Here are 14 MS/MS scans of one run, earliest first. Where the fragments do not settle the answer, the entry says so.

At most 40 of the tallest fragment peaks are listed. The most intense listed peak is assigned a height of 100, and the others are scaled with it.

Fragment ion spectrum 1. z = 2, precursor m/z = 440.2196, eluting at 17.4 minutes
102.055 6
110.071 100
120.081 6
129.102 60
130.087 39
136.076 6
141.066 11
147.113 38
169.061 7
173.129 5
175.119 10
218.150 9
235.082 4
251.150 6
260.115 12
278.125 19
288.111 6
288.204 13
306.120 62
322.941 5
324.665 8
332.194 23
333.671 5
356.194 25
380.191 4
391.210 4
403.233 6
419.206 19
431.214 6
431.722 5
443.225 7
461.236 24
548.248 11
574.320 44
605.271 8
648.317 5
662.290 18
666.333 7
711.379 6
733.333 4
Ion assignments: 102.055 imm(E), 129.102 y1-H2O, 130.087 y1-NH3, 136.076 imm(Y), 147.113 y1, 218.150 y2, 391.210 a3, 419.206 b3, 431.214 precursor-H2O++, 443.225 y4-H2O, 461.236 y4, 662.290 b5, 733.333 b6
Proposed sequence: [+42.0106]-YGRNEAK
Estimated confidence: high
Alternative assignments: none in contention
Precursor error: +0.0 ppm; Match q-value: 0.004

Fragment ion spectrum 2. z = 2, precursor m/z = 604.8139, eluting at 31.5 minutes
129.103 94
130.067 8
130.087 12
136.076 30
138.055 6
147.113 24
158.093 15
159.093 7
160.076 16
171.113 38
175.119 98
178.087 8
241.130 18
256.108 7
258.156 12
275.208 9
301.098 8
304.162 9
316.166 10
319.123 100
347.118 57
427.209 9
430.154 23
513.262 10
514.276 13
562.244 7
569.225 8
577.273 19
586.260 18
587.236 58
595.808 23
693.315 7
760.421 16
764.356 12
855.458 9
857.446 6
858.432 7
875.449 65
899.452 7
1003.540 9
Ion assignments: 129.103 y1-H2O, 130.087 y1-NH3, 136.076 imm(Y), 147.113 y1, 178.087 a1, 316.166 b2-H2O, 595.808 precursor-H2O++, 760.421 y5, 857.446 y6-H2O, 858.432 y6-NH3, 875.449 y6, 899.452 b6, 1003.540 y7
Proposed sequence: [+42.0106]-YKDRFFYK
Estimated confidence: moderate
Alternative assignments: none in contention

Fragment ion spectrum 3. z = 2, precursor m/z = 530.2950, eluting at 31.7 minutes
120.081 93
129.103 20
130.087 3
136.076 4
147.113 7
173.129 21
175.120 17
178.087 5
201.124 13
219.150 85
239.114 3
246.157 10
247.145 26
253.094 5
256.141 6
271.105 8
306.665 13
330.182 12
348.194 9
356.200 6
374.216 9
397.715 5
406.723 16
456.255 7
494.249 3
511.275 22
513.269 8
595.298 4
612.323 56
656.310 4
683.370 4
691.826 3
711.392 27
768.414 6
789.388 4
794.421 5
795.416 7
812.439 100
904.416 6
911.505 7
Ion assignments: 120.081 imm(F), 173.129 int(VT-CO), 175.120 y1, 201.124 int(VT), 219.150 a2, 239.114 int(TH), 246.157 y2, 247.145 b2, 256.141 y4++, 306.665 y5++, 330.182 b3-H2O, 348.194 b3, 356.200 y6++, 374.216 y3, 397.715 y7-H2O++, 406.723 y7++, 456.255 y8++, 494.249 y4-NH3, 511.275 y4, 595.298 y5-NH3, 612.323 y5, 711.392 y6, 795.416 b7-H2O, 812.439 y7, 911.505 y8
Proposed sequence: FVTVTHQAR selected as M+1
Estimated confidence: very high
Alternative assignments: none in contention
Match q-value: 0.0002

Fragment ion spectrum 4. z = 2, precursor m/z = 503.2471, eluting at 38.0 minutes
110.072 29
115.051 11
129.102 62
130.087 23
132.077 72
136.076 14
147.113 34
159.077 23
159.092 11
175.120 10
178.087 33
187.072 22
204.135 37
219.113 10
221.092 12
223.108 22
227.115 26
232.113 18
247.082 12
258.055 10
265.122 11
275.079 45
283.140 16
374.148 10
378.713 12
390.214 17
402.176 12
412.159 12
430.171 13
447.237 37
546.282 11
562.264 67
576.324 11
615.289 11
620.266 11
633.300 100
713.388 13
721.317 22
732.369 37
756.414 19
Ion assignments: 110.072 imm(H), 129.102 y1-H2O, 130.087 y1-NH3, 136.076 imm(Y), 147.113 y1, 178.087 a1, 265.122 a2, 402.176 a3, 412.159 b3-H2O, 430.171 b3, 576.324 y5, 713.388 y6
Proposed sequence: [+42.0106]-YSHMVAQK
Estimated confidence: very low
Alternative assignments: none in contention

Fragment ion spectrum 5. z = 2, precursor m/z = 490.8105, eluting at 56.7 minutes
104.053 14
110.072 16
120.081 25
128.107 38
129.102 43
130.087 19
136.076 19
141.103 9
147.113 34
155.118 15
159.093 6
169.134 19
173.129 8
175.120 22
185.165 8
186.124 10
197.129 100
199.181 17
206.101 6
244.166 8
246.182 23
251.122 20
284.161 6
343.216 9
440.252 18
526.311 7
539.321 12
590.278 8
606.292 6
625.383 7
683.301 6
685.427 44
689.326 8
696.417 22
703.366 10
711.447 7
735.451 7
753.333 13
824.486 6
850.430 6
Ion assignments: 129.102 y1-H2O, 130.087 y1-NH3, 147.113 y1, 169.134 a2, 197.129 b2, 246.182 y2, 343.216 y6++, 440.252 int(PVKD), 539.321 int(PVKDV), 685.427 y6, 824.486 y8-NH3
Proposed sequence: [+26.0157]-IGVPVKDVK
Estimated confidence: high
Alternative assignments: none in contention
Precursor error: -0.2 ppm; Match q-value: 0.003

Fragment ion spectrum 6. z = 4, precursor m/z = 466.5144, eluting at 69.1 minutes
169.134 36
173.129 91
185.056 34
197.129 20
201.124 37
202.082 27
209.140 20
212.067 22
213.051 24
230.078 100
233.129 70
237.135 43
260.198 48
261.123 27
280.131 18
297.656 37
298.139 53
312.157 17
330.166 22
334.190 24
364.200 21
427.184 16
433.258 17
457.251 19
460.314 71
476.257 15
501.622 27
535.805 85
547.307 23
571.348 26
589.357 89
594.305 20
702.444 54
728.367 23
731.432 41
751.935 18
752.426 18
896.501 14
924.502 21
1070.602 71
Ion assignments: 169.134 a2, 197.129 b2, 501.622 y13+++, 535.805 y9++, 751.935 y13++, 1070.602 y9
Proposed sequence: VPYPVHVPVDRPYPVK selected as M+1
Estimated confidence: moderate
Alternative assignments: none in contention

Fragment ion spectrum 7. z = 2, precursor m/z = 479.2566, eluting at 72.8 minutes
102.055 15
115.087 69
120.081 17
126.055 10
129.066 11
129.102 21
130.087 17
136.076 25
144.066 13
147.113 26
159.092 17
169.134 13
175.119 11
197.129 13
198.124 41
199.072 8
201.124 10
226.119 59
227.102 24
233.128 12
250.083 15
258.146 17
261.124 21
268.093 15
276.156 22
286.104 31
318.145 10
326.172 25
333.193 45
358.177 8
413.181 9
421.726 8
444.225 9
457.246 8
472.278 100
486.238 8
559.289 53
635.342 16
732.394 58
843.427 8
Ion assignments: 102.055 imm(E), 129.102 y1-H2O, 130.087 y1-NH3, 136.076 imm(Y), 147.113 y1, 169.134 int(PV-CO), 197.129 int(PV), 198.124 a2, 226.119 b2, 233.128 int(PY-CO), 258.146 y2-H2O, 261.124 int(PY), 276.156 y2, 326.172 int(PVE), 358.177 int(PYP), 421.726 y7-H2O++, 457.246 int(PYPV), 472.278 y4, 486.238 b4, 635.342 y5, 732.394 y6, 843.427 y7-NH3
Proposed sequence: PQPYPVEK
Estimated confidence: very high
Alternative assignments: none in contention
Precursor error: +2.0 ppm; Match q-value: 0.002

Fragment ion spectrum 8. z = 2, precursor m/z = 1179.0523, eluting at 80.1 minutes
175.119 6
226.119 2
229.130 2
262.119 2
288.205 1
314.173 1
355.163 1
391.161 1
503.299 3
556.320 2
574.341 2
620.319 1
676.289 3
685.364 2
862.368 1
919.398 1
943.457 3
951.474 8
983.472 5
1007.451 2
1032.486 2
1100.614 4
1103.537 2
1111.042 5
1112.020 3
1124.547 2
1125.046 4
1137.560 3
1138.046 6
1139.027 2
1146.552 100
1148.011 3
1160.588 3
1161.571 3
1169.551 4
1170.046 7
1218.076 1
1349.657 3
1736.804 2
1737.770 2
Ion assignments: 175.119 y1, 262.119 b2, 288.205 y2, 391.161 b3, 556.320 y5-CH4SO, 620.319 y5, 685.364 y6-CH4SO, 943.457 y8-CH4SO, 951.474 y16-CH4SO++, 983.472 y16++, 1007.451 y8, 1146.552 precursor-CH4SO++, 1169.551 precursor-H2O++, 1170.046 precursor-NH3++, 1349.657 b11, 1736.804 b14
Proposed sequence: FNEPQLTFTRDEEEAM[+15.9949]NLR selected as M+1
Estimated confidence: high
Alternative assignments: none in contention
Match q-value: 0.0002

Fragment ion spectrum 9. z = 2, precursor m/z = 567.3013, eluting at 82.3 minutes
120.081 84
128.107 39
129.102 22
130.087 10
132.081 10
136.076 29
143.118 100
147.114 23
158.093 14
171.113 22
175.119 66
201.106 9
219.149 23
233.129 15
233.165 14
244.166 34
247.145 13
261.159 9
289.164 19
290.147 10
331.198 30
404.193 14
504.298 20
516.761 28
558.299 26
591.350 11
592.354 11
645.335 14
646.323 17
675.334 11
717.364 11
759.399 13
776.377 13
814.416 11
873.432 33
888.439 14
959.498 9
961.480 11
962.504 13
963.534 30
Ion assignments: -
Proposed sequence: not identified

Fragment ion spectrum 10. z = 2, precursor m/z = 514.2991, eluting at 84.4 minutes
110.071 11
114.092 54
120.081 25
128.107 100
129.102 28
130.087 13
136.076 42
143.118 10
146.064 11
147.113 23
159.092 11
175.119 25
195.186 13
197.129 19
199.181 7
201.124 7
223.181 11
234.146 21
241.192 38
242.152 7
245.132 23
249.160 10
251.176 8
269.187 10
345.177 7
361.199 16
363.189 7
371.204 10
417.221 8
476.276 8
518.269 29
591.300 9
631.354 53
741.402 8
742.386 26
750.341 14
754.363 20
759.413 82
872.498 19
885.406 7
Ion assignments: 129.102 y1-H2O, 130.087 y1-NH3, 147.113 y1, 234.146 y2, 345.177 y3-H2O, 363.189 y3, 476.276 y4, 591.300 y5
Proposed sequence: KPIPDLESK selected as M+1
Estimated confidence: high
Alternative assignments: none in contention
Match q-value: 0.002

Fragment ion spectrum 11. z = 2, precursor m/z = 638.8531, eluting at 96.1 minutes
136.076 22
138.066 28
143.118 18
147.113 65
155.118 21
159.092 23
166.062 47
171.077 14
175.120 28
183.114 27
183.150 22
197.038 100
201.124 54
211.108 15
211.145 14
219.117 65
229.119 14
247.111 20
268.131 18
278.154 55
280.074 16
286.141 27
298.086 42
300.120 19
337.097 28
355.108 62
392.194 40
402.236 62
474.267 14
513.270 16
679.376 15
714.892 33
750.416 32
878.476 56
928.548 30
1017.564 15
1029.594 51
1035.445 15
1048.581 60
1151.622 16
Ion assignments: 175.120 y1, 183.114 b2-CH4SO, 219.117 a2, 247.111 b2, 928.548 y8, 1029.594 y9
Proposed sequence: M[+15.9949]VTGELEVLLR selected as M+1
Estimated confidence: low
Alternative assignments: none in contention

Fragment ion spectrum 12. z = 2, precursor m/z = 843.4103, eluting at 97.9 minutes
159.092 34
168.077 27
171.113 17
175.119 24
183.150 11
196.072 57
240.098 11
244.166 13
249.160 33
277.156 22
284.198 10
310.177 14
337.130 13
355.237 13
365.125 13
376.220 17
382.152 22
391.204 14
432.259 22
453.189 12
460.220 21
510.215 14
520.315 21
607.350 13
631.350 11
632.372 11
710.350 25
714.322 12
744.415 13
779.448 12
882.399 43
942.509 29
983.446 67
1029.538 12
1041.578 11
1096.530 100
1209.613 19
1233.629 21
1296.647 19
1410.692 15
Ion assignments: 175.119 y1, 240.098 b2-H2O, 632.372 y6, 779.448 y7, 942.509 y8, 1041.578 y9, 1410.692 y12-H2O
Proposed sequence: [+42.0106]-QSEEEVYFSASVLR
Estimated confidence: low
Alternative assignments: none in contention

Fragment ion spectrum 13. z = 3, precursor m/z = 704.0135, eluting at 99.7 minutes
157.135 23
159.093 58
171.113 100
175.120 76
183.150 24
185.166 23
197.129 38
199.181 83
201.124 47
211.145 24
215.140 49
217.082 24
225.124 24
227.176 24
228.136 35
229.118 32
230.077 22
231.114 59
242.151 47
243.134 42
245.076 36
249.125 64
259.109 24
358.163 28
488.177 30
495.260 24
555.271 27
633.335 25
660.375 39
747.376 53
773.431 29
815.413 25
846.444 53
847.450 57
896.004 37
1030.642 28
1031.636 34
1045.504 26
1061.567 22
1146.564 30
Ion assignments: 175.120 y1, 199.181 a2, 227.176 b2, 555.271 y4, 815.413 y6, 1045.504 y8, 1146.564 y9
Proposed sequence: IIDEITDYTTEFIHNER selected as M+1
Estimated confidence: high
Alternative assignments: none in contention
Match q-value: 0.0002

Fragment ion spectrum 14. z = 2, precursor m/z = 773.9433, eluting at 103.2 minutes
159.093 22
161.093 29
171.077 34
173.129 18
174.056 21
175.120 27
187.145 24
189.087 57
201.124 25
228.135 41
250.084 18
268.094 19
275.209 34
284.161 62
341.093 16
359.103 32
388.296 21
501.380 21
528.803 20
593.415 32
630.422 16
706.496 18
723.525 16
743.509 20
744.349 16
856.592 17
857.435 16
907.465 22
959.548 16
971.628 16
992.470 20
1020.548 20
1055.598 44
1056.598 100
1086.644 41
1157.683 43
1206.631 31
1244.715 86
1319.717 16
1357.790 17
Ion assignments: 161.093 a2, 171.077 b2-H2O, 173.129 int(LS-CO), 189.087 b2, 201.124 int(LS), 275.209 y2, 284.161 b3-H2O, 388.296 y3, 501.380 y4, 630.422 y5, 743.509 y6, 856.592 y7, 971.628 y8, 1086.644 y9, 1157.683 y10, 1244.715 y11, 1357.790 y12
Proposed sequence: STLSADDLLEIIKK selected as M+1
Estimated confidence: very high
Alternative assignments: none in contention
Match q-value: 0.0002

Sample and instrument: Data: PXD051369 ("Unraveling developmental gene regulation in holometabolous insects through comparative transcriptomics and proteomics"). The sample was sourced from Bombyx mori. Sample conditions: material: whole animal; time: pupa, day 3 post-pupation; stage: pupa. Enzyme used for proteolysis: trypsin. How were the spectra acquired? On Orbitrap Exploris 480, using HCD.